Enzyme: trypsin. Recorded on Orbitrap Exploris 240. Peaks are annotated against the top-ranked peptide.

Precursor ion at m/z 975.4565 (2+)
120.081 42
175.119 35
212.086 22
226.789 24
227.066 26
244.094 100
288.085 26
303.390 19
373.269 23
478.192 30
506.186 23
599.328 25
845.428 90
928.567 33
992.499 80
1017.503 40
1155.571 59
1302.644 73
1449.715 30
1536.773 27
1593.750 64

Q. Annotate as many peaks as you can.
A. b2 244.094, y7 845.428, y8 992.499, y10 1302.644, y13 1593.750, y9 1155.571, Imm-F 120.081, y1 175.119, y11 1449.715, b2-NH3 227.066

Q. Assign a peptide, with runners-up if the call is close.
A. DQIGSFFYFPSLNMQR (very likely, 90%)

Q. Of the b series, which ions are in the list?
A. b2.

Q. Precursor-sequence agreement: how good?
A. The calculated value is m/z 975.4644, and the resulting error is -8.1 ppm.